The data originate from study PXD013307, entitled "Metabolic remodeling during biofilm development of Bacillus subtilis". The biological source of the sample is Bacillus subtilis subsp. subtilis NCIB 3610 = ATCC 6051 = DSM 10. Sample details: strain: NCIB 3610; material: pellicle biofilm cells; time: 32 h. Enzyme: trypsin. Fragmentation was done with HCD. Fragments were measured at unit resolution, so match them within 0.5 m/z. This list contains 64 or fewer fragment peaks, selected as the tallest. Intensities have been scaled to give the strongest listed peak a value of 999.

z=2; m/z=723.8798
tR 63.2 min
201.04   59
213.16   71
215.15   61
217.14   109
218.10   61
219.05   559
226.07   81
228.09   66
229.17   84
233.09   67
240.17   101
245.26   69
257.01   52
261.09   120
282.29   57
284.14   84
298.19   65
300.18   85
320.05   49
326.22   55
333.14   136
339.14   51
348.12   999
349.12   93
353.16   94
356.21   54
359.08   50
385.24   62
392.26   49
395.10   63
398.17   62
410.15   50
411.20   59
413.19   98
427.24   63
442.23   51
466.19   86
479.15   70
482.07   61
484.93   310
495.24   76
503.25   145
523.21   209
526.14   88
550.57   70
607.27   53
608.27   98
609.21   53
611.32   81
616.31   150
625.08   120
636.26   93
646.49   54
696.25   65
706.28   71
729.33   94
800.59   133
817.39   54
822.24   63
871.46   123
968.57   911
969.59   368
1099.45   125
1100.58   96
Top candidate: SMEMPAALLGIWK, 0.99
Modified residues: none | Molecular formula: C66H107N15O17S2 | Monoisotopic mass: 1445.7411 Da | Intensity explained: 55% | Cleavages seen: 9 of 12 | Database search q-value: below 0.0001 | Protein match: Plipastatin synthase subunit B (ppsB, P39846) | Measured neutral mass: 1445.745 Da
Labelled peaks: [(201.04, "b2-18"), (219.05, "b2"), (320.05, "a3"), (333.14, "y2"), (348.12, "b3"), (479.15, "b4"), (484.93, "y9^2"), (503.25, "y4"), (616.31, "y5"), (729.33, "y6"), (800.59, "y7"), (871.46, "y8"), (968.57, "y9"), (969.59, "y9+i"), (1099.45, "y10"), (1100.58, "y10+i")]